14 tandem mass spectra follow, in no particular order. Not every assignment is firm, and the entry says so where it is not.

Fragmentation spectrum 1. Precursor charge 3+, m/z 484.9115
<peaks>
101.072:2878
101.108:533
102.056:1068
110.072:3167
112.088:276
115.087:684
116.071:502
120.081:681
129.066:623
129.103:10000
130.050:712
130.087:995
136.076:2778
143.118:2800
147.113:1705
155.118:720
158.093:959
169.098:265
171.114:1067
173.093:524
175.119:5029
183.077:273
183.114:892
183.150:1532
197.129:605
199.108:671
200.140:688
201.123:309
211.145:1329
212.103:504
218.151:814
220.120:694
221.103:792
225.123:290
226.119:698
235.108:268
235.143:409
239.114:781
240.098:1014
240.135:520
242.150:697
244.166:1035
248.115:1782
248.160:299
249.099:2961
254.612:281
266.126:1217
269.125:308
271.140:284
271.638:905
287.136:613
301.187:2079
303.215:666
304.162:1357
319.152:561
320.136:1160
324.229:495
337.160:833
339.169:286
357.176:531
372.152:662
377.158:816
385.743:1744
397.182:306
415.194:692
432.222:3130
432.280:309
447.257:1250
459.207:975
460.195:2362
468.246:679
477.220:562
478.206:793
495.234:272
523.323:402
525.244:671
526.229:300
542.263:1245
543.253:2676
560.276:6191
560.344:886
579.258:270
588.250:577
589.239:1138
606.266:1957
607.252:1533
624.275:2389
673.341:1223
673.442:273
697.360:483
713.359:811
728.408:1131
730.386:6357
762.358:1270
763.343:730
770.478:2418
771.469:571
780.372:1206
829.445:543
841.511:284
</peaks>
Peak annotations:
y1 +R	175.119
y2 +E	304.162
y3 +Q	432.222
y4 +Q	560.276
y6 +GL	730.386
y7 +V	829.445
b2 +QH	266.126
b3 +A	337.160
b5 +GT	495.234
b5²⁺	248.115
b6 +E	624.275
b8 +VG	780.372
y1-NH3	158.093
y2-NH3	287.136
y3-NH3	415.194
y4-H2O	542.263
y4-NH3	543.253
y4-H2O²⁺	271.638
y6-NH3	713.359
y6-NH3²⁺	357.176
b2-NH3	249.099
b3-H2O	319.152
b3-NH3	320.136
b4-NH3	377.158
b5-H2O	477.220
b5-NH3	478.206
b5-H2O²⁺	239.114
b6-H2O	606.266
b6-NH3	607.252
b8-H2O	762.358
b8-NH3	763.343
a1	101.072
int AG	129.066
int GL-CO	143.118
int GL	171.114
int LQ	242.150
immonium E	102.056
immonium H	110.072
immonium R-NH3	112.088
Putative peptide: QHAGTEVGLQQER (very strong, 99%)
Matched intensity: 53%

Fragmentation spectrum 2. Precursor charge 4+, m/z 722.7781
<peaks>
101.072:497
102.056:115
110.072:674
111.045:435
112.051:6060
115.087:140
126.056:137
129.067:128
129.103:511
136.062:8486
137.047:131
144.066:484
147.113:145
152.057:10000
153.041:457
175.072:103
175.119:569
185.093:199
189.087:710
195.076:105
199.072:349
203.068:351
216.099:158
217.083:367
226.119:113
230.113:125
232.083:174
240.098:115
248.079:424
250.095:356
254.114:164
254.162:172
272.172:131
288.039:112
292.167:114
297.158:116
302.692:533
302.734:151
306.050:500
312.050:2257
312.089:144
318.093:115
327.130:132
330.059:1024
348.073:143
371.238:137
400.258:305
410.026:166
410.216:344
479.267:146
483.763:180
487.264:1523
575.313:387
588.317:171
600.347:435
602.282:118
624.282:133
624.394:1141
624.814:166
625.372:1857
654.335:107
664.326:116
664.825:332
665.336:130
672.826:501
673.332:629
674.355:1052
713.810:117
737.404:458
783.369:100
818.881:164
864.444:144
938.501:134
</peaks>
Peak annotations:
y1 +R	175.119
y4 +PQS	487.264
y5 +L	600.347
y6 +H	737.404
y8²⁺ +TQ	483.763
b2 +DT	217.083
y5-NH3²⁺	292.167
b2-H2O	199.072
b3-H2O	327.130
a2	189.087
immonium Q	101.072
immonium E	102.056
immonium H	110.072
Putative peptide: DTQESRPES[+79.9663]ENDS[+79.9663]GDDTQHLPQSR (very weak, 30%) or DTQES[+79.9663]RPESENDS[+79.9663]GDDTQHLPQSR (very weak, 25%) or DTQES[+79.9663]RPES[+79.9663]ENDSGDDTQHLPQSR (very weak, 20%)
The fragments leave the site open.

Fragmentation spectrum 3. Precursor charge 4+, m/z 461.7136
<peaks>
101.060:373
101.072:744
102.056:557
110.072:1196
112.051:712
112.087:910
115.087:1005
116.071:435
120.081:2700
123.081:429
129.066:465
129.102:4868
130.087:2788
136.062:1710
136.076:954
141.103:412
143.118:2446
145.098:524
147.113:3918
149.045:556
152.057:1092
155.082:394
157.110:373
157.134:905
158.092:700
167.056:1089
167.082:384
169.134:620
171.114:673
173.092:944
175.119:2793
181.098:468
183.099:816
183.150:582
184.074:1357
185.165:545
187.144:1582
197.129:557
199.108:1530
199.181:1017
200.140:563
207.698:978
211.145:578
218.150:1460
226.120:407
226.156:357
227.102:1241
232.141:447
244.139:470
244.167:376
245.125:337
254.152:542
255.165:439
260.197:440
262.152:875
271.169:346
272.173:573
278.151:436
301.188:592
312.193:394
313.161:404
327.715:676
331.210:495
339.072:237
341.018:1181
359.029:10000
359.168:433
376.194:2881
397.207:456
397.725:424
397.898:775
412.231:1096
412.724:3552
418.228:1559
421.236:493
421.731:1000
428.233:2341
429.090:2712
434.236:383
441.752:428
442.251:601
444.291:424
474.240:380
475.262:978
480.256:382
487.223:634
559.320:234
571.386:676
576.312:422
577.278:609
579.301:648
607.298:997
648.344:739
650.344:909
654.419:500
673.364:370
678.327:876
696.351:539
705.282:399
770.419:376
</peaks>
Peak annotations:
y1 +R	175.119
y2 +S	262.152
y3 +N	376.194
y4 +V	475.262
y5 +T	576.312
y6 +P	673.364
y7 +P	770.419
b2 +VP	197.129
b4 +EA	397.207
y1-H2O	157.110
y1-NH3	158.092
y2-H2O	244.139
y2-NH3	245.125
y3-NH3	359.168
a2	169.134
immonium E	102.056
immonium H	110.072
immonium R-NH3	112.087
Putative peptide: VPEAEKDHS[+79.9663]PPTVNSR with an M+1 precursor (strong, 90%)
Matched intensity: 15%

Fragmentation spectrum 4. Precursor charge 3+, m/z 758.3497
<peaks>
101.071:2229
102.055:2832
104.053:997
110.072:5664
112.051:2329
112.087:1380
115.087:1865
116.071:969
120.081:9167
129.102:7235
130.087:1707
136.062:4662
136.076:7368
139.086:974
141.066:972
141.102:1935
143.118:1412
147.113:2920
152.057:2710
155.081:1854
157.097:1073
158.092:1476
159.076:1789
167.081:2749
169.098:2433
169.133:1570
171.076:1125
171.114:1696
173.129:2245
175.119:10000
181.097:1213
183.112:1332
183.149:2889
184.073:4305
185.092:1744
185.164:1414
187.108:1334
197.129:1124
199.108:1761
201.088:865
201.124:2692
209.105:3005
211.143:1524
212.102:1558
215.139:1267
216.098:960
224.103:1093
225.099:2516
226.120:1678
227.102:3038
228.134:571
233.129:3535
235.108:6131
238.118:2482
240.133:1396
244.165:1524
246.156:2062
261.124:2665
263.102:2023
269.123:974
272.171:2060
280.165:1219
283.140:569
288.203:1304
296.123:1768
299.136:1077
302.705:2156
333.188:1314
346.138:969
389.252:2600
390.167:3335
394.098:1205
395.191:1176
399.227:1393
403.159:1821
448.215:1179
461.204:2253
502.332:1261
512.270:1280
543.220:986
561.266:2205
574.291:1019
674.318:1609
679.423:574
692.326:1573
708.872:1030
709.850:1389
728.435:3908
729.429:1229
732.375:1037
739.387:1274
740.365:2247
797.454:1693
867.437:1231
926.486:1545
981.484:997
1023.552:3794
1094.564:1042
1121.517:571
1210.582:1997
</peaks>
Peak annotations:
y1 +R	175.119
y2 +I	288.203
y3 +T	389.252
y4 +I	502.332
y6 +PE	728.435
y7²⁺ +S[+79.9663]	448.215
y9 +PE	1121.517
y9²⁺	561.266
b2 +DF	263.102
b7	692.326
y1-NH3	158.092
y7-H3PO4	797.454
y7-H3PO4²⁺	399.227
y8-H3PO4	926.486
y9-H3PO4	1023.552
y9-H3PO4²⁺	512.270
y10-H3PO4	1094.564
b3-H2O	346.138
b4-H2O	403.159
b7-H2O	674.318
a2	235.108
int PYE	390.167
int PES[+79.9663]	394.098
int APYE	461.204
immonium E	102.055
immonium R-NH3	112.087
immonium F	120.081
immonium Y	136.076
Putative peptide: DFTGISAPYEAPES[+79.9663]PEITIR (very strong, 99%)
Matched intensity: 36%

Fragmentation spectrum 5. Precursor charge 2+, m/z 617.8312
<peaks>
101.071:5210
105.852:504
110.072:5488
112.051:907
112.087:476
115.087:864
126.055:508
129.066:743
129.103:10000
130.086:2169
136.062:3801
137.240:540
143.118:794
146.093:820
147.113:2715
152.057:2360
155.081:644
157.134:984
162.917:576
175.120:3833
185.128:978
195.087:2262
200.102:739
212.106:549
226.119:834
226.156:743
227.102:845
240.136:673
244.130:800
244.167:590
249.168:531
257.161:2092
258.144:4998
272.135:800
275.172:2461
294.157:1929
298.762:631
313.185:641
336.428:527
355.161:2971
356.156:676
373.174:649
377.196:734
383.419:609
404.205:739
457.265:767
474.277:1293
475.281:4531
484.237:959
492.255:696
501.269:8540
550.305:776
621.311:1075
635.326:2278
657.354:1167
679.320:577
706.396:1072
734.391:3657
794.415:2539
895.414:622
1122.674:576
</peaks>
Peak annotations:
y1 +K	147.113
y2 +Q	275.172
y4 +PE	501.269
y6 +GV	657.354
y7 +H	794.415
b2 +LA	185.128
b3 +Q	313.185
b6 +QHG	635.326
b7 +V	734.391
y1-H2O	129.103
y1-NH3	130.086
y2-H2O	257.161
y2-NH3	258.144
y4-NH3	484.237
a2	157.134
a7	706.396
int HGV	294.157
int PEQ	355.161
immonium Q	101.071
immonium H	110.072
Putative peptide: LAQQHGVPEQK (very strong, 99%)
Matched intensity: 60%

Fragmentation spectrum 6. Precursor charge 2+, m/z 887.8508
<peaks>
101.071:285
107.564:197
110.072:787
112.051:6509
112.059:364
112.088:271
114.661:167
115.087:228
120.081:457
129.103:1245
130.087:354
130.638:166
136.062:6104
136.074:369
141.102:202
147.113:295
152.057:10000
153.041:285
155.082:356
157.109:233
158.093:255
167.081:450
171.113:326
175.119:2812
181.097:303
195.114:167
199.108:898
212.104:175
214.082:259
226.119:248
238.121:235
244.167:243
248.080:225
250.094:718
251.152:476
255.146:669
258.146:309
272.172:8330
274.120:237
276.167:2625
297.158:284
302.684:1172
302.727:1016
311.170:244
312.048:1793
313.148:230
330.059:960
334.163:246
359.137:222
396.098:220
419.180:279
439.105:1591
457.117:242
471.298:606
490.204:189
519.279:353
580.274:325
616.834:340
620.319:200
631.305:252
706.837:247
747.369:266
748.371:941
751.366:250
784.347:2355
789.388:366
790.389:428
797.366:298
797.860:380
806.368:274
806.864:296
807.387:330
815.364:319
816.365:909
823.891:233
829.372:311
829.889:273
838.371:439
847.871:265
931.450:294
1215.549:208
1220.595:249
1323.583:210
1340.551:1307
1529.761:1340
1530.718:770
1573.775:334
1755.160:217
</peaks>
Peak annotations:
y1 +R	175.119
y2 +P	272.172
y6	631.305
b2 +HL	251.152
b6	620.319
y1-H2O	157.109
y1-NH3	158.093
y2-NH3	255.146
immonium Q	101.071
immonium H	110.072
immonium R-NH3	112.088
immonium Y	136.074
Putative peptide: HLANSPS[+79.9663]Y[+79.9663]NSGSQPR (very weak, 30%) or HLANS[+79.9663]PS[+79.9663]YNSGSQPR (very weak, 15%) or HLANS[+79.9663]PSY[+79.9663]NSGSQPR (very weak, 15%) or HLANSPSY[+79.9663]NS[+79.9663]GSQPR (very weak, 5%)
The fragments leave the site open.

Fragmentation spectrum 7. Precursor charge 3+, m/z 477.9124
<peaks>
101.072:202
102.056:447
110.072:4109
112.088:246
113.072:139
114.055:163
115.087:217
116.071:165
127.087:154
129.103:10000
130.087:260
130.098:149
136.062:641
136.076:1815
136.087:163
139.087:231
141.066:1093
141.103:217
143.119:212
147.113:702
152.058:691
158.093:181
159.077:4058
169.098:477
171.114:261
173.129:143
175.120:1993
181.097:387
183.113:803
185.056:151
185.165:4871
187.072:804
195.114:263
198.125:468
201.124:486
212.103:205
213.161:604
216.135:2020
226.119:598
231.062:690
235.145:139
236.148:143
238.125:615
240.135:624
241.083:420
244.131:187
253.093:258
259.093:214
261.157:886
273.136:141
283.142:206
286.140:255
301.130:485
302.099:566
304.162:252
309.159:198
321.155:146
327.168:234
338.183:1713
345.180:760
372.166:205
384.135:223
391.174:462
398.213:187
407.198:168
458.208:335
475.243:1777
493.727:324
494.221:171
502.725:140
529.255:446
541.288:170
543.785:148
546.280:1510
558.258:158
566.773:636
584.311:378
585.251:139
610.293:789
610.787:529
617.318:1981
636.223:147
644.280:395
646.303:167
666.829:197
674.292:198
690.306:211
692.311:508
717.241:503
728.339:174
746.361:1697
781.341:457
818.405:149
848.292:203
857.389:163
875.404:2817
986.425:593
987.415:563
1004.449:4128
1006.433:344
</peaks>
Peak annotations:
y1 +R	175.120
y2 +Y	338.183
y3 +H	475.243
y3²⁺	238.125
y4 +A	546.280
y5 +A	617.318
y5²⁺	309.159
y6 +E	746.361
y7 +E	875.404
y8 +E	1004.449
y8²⁺	502.725
y9²⁺ +K	566.773
y10²⁺ +S	610.293
y10³⁺	407.198
y11²⁺ +I	666.829
b2 +VI	213.161
y1-NH3	158.093
y2-NH3	321.155
y4-NH3	529.255
y7-H2O	857.389
y8-H2O	986.425
y8-NH3	987.415
y8-H2O²⁺	493.727
y8-NH3²⁺	494.221
y9-NH3²⁺	558.258
a2	185.165
int IS-CO	173.129
int IS-H2O	183.113
int SK-H2O	198.125
int IS	201.124
int SK	216.135
int EE-H2O	241.083
int EE	259.093
int HY-CO	273.136
int HY	301.130
int SKE-H2O	327.168
int SKE	345.180
int AHY	372.166
immonium E	102.056
immonium H	110.072
immonium R-NH3	112.088
immonium Y	136.076
Putative peptide: VISKEEEAAHYR (very strong, 99%)
Matched intensity: 56%

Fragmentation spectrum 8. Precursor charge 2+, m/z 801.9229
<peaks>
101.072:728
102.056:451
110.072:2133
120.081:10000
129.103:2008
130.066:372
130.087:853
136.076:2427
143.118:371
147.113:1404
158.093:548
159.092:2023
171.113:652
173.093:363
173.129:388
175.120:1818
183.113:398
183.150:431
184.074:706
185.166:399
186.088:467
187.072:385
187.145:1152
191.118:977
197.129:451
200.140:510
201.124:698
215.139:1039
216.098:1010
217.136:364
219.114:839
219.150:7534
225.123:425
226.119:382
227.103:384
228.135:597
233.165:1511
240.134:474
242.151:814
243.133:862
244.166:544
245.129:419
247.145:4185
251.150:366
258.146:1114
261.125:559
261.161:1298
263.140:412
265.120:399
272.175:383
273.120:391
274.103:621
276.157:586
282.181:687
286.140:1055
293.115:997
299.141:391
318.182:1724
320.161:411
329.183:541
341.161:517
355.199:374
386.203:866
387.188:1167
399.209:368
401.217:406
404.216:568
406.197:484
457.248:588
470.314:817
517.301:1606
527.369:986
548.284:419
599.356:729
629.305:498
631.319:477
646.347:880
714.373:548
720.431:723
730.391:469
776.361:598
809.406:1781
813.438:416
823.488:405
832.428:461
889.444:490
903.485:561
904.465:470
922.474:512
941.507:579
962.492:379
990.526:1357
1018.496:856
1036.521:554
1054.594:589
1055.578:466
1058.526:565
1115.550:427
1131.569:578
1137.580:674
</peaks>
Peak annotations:
y1 +K	147.113
y2 +E	276.157
y3 +Q	404.216
y4 +L	517.301
y5 +E	646.347
y6 +Y	809.406
y8 +NI	1036.521
y9 +T	1137.580
b2 +FV	247.145
b3 +A	318.182
y1-H2O	129.103
y1-NH3	130.087
y2-H2O	258.146
y3-H2O	386.203
y3-NH3	387.188
y5-NH3	629.305
y7-H2O	904.465
b5-H2O	548.284
a2	219.150
int VA-CO	143.118
int VA	171.113
int AF-CO	191.118
int NI-CO	200.140
int EL-CO	215.139
int TN	216.098
int AF	219.114
int EL-H2O	225.123
int NI	228.135
int LQ	242.151
int EL	243.133
int YE-CO	265.120
int YE	293.115
int AFT	320.161
int TNI	329.183
int IYE	406.197
immonium Q	101.072
immonium E	102.056
immonium F	120.081
immonium Y	136.076
Putative peptide: FVAFTNIYELQEK with an M+1 precursor (strong, 90%) or LSVATLEIFTESHR (very weak, 5%)
The fragments do not clearly separate these candidates.
Matched intensity: 58%

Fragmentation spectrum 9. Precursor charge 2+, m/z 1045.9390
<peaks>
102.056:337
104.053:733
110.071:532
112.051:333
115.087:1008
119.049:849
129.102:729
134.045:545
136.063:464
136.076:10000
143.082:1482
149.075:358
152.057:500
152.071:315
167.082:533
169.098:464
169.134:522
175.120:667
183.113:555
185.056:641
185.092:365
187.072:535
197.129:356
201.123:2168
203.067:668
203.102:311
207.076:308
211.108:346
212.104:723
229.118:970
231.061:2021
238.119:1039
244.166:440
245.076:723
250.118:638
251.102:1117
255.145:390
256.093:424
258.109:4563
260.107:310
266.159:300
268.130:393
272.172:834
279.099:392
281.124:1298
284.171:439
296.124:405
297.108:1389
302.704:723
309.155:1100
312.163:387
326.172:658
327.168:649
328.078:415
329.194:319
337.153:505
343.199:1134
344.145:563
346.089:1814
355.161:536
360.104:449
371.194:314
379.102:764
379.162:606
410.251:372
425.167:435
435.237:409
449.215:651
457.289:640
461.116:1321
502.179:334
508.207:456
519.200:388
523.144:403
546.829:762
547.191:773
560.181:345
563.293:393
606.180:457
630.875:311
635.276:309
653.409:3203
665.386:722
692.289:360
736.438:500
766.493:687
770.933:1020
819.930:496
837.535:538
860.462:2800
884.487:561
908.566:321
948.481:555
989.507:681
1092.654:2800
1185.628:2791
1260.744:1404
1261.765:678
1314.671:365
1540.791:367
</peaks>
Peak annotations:
y1 +R	175.120
y2 +P	272.172
y3 +Y	435.237
y4 +Q	563.293
y7 +PTV	860.462
y8 +E	989.507
y10 +PV	1185.628
y11 +E	1314.671
b2 +TT	203.102
y2-NH3	255.145
b2-H2O	185.092
int EPV	326.172
int PS[+79.9663]EE	523.144
immonium E	102.056
immonium Y	136.076
Putative peptide: TTT[+79.9663]PS[+79.9663]EEPVEPTVQYPR (weak, 50%) or T[+79.9663]TT[+79.9663]PSEEPVEPTVQYPR (very weak, 25%) or TT[+79.9663]T[+79.9663]PSEEPVEPTVQYPR (very weak, 15%) or T[+79.9663]TTPS[+79.9663]EEPVEPTVQYPR (very weak, 5%)
The fragments leave the site open.

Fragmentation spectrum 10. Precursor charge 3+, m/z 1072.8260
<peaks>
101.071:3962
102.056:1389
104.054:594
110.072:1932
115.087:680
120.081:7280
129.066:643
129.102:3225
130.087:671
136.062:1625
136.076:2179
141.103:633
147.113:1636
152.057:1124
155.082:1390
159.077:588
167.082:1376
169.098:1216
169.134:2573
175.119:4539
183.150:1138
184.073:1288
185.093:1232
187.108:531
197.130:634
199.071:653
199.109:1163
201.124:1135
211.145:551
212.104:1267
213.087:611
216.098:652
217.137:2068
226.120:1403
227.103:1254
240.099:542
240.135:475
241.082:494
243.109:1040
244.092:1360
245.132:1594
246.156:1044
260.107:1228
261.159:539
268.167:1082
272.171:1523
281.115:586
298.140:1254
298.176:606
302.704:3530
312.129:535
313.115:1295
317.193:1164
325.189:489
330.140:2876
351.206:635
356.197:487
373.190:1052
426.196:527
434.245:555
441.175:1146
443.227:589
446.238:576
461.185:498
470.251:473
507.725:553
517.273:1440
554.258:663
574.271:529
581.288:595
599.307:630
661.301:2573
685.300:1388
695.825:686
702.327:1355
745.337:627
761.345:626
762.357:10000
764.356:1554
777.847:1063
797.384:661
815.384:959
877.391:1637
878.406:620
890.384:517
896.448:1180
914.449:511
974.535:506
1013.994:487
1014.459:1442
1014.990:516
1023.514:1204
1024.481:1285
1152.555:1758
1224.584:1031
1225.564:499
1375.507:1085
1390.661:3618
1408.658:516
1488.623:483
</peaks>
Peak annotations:
y1 +R	175.119
y2 +A	246.156
y7	762.357
y8 +D	877.391
y9 +H	1014.459
y9²⁺	507.725
y11 +PL	1224.584
y13 +PS[+79.9663]	1488.623
b2 +LM	245.132
b3 +Q	373.190
b5 +SN	574.271
b6 +Q	702.327
y7-NH3	745.337
y13-H3PO4	1390.661
y13-H3PO4²⁺	695.825
y22-H3PO4²⁺	1152.555
b6-NH3	685.300
a2	217.137
int IPG	268.167
int QSN-H2O	312.129
int QSN	330.140
int SNQI	443.227
int MQSN	461.185
int PGLTTE	599.307
immonium Q	101.071
immonium E	102.056
immonium M	104.054
immonium H	110.072
Putative peptide: LMQSNQIPGLTTEESVPS[+79.9663]PLHDPNMSSAR (strong, 90%)
Matched intensity: 38%

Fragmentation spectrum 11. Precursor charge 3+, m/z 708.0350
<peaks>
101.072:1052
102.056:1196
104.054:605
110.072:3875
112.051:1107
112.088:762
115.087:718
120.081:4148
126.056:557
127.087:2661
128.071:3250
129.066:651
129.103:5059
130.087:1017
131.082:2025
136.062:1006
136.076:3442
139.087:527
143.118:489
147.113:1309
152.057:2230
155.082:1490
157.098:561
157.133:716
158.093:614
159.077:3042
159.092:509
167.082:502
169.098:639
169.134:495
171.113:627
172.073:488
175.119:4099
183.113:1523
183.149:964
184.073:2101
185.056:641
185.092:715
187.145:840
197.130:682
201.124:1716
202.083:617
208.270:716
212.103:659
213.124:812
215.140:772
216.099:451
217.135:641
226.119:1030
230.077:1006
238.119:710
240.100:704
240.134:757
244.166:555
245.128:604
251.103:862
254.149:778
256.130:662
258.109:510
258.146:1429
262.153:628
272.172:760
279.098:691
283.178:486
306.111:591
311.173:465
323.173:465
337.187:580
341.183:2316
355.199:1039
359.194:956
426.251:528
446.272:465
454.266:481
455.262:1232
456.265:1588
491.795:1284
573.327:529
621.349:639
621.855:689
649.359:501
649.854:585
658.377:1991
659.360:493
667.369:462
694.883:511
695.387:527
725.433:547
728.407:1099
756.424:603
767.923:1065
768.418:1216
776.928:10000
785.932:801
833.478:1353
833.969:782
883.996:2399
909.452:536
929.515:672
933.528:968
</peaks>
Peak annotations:
y1 +R	175.119
y2 +S	262.153
y4 +AI	446.272
b2 +SA	159.077
b3 +V	258.146
b4 +T	359.194
y1-NH3	158.093
y2-NH3	245.128
y7-H3PO4	725.433
y9-H3PO4²⁺	491.795
y12-H3PO4²⁺	649.359
y14-H3PO4²⁺	728.407
y15-H3PO4²⁺	776.928
y16-H3PO4²⁺	833.478
y17-H3PO4²⁺	883.996
y18-H3PO4²⁺	933.528
b3-H2O	240.134
b4-H2O	341.183
b5-H2O	454.266
a2	131.082
int PSA-H2O	238.119
int PSA	256.130
immonium R-NH3	112.088
Putative peptide: SAVTLPSALSDRTPLS[+79.9663]AISR (moderate, 65%) or SAVTLPSALSDRT[+79.9663]PLSAISR (very weak, 30%)
The fragments leave the site open.

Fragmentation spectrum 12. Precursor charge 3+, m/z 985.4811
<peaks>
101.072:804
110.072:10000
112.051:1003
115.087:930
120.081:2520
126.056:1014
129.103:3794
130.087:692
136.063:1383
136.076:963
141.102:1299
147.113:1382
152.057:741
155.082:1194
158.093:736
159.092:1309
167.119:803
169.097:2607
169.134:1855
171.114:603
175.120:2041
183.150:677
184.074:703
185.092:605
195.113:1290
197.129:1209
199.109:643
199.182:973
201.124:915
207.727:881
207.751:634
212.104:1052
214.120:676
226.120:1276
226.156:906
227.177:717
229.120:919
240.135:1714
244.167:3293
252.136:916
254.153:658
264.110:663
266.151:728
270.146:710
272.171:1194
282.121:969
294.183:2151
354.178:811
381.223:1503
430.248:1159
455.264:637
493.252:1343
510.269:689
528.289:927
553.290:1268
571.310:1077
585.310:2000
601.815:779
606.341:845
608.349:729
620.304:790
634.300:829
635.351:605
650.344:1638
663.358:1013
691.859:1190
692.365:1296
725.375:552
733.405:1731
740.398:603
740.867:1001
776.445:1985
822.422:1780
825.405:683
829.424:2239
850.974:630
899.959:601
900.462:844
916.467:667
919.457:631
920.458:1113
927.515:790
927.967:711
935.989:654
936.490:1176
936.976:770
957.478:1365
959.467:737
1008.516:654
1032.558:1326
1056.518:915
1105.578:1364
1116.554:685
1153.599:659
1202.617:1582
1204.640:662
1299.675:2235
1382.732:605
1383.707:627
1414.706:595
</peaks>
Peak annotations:
y1 +K	147.113
y3 +PW	430.248
y8	829.424
y9 +A	900.462
y10 +G	957.478
y12 +PV	1153.599
b3 +AAA	214.120
b6 +AAH	493.252
b7 +I	606.341
b8 +G	663.358
b9 +L	776.445
y1-H2O	129.103
y1-NH3	130.087
a2	115.087
int GAP	226.120
int APA	240.135
int PAT-H2O	252.136
int PVG	254.153
int PAT	270.146
immonium H	110.072
immonium W	159.092
Putative peptide: AAAAAHIGLPATSTWGTGS[+79.9663]PVGAPASGSPWK (weak, 60%) or AAAAAHIGLPATS[+79.9663]TWGTGSPVGAPASGSPWK (very weak, 10%) or AAAAAHIGLPATSTWGT[+79.9663]GSPVGAPASGSPWK (very weak, 10%) or AAAAAHIGLPATST[+79.9663]WGTGSPVGAPASGSPWK (very weak, 5%)
The fragments leave the site open.

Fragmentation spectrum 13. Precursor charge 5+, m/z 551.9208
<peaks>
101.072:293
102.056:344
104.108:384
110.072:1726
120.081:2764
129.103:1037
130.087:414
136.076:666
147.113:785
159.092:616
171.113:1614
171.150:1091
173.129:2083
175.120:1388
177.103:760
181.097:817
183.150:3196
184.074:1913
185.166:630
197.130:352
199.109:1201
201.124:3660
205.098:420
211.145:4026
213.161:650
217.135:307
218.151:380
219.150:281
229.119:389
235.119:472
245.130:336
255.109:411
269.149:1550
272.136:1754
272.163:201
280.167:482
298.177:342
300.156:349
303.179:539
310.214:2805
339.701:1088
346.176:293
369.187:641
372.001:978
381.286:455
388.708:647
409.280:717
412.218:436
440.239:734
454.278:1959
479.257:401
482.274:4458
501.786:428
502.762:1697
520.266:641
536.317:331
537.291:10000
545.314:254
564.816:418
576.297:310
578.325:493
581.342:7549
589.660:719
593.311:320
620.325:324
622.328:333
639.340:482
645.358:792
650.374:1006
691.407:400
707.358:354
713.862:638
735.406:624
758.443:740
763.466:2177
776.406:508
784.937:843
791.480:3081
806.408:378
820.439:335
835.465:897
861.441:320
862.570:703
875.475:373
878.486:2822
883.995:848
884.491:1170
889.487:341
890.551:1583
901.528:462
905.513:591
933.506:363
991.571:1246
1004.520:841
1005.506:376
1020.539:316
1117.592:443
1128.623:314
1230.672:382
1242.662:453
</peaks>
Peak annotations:
y1 +R	175.120
y2 +Q	303.179
y3 +H	440.239
y4 +P	537.291
y4²⁺	269.149
y5 +I	650.374
y6 +L	763.466
y7 +D	878.486
y8 +L	991.571
y9 +H	1128.623
y9²⁺	564.816
y10 +N	1242.662
y12²⁺ +NL	735.406
y13²⁺ +V	784.937
y14²⁺ +T	835.465
y15²⁺ +P	883.995
y15³⁺	589.660
b2 +RD	272.136
b3 +P	369.187
b4 +L	482.274
b5 +V	581.342
b6²⁺ +P	339.701
b7 +L	791.480
b8 +V	890.551
y4-NH3	520.266
y15-NH3²⁺	875.475
b2-NH3	255.109
a4	454.278
int PT-CO	171.113
int TV-CO	173.129
int PT-H2O	181.097
int PL-CO	183.150
int LV-CO	185.166
int VP	197.130
int PT	199.109
int TV	201.124
int PL	211.145
int LV	213.161
int LD	229.119
int PH	235.119
int VPT-H2O	280.167
int VPT	298.177
int PLV	310.214
int VPLV	409.280
int PTVN	412.218
immonium Q	101.072
immonium H	110.072
y15²⁺ iso1	884.491
Putative peptide: RDPLVPLVVPTVNLNHLDLIPHQR (very strong, 99%)
Matched intensity: 72%

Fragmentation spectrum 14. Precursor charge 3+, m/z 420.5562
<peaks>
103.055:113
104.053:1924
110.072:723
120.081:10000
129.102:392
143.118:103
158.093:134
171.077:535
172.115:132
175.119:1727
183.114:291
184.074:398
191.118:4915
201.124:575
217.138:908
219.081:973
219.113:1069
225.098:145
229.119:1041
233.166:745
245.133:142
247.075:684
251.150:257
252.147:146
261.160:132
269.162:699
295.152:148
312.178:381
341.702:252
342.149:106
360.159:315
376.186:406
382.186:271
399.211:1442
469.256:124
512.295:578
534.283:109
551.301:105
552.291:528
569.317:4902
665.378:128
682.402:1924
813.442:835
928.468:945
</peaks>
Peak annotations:
y1 +R	175.119
y2 +H	312.178
y3 +S	399.211
y4 +L	512.295
y5 +G	569.317
y6 +L	682.402
y6²⁺	341.702
y7 +M	813.442
y8 +D	928.468
b2 +AF	219.113
y1-NH3	158.093
y2-NH3	295.152
y3-NH3	382.186
y5-H2O	551.301
y5-NH3	552.291
y6-NH3	665.378
a2	191.118
int LS-H2O	183.114
int LS	201.124
int ML-CO	217.138
int DM-CO	219.081
int SH	225.098
int LD	229.119
int FL-CO	233.166
int ML	245.133
int DM	247.075
int FL	261.160
int LDM	360.159
int FLD	376.186
immonium M	104.053
immonium H	110.072
immonium F	120.081
Putative peptide: AFLDMLGLSHR (very strong, 99%)
Matched intensity: 93%

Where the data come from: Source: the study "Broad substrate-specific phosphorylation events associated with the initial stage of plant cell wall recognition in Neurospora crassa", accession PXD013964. Taxonomy: Neurospora crassa. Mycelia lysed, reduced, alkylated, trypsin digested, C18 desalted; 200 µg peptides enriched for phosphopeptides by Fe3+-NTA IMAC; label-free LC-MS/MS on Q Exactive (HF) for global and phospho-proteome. Enzymatic digestion was performed using trypsin.